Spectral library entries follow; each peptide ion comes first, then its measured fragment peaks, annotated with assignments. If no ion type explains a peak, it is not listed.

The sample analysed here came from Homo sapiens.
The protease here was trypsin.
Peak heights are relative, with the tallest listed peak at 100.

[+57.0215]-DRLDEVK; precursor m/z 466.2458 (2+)
147.113, 31 (y_1)
228.171, 2 (y_2-H2O)
246.182, 20 (y_2)
279.137, 2 (b_4++)
312.131, 2 (b_2-NH3)
329.158, 1 (b_2)
357.214, 4 (y_3-H2O)
375.223, 4 (y_3)
442.242, 1 (b_3)
457.738, 2 (precursor-NH3++)
490.252, 2 (y_4)
514.260, 6 (internal RLDE)
540.247, 1 (b_4-NH3)
557.270, 34 (b_4)
603.338, 4 (y_5)
658.318, 13 (a_5)
668.298, 1 (b_5-H2O)
686.313, 95 (b_5)
757.385, 12 (a_6)
759.440, 12 (y_6)
785.383, 27 (b_6)
931.488, 100 (precursor)
Certainty: 90%

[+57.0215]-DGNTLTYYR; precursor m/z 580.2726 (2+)
145.062, 12 (a_1)
158.094, 1 (y_1-NH3)
175.120, 15 (y_1)
188.104, 1 (internal NT-CO)
198.089, 1 (internal NT-H2O)
202.084, 17 (a_2)
212.068, 1 (b_2-H2O)
215.141, 1 (internal TL)
216.099, 3 (internal NT)
230.079, 23 (b_2)
273.120, 1 (internal GNT)
321.158, 5 (y_2-NH3)
326.111, 4 (b_3-H2O)
327.094, 1 (b_3-NH3)
338.184, 15 (y_2)
344.122, 8 (b_3)
427.159, 19 (b_4-H2O)
445.169, 11 (b_4)
484.222, 2 (y_3-NH3)
501.249, 30 (y_3)
540.248, 4 (b_5-H2O)
584.286, 1 (y_4-H2O)
585.269, 2 (y_4-NH3)
602.296, 100 (y_4)
641.291, 1 (b_6-H2O)
697.368, 3 (y_5-H2O)
715.381, 56 (y_5)
798.420, 11 (y_6-H2O)
816.429, 54 (y_6)
912.467, 4 (y_7-H2O)
913.450, 14 (y_7-NH3)
930.473, 41 (y_7)
970.471, 5 (y_8-NH3)
987.491, 10 (y_8)
Certainty: 85%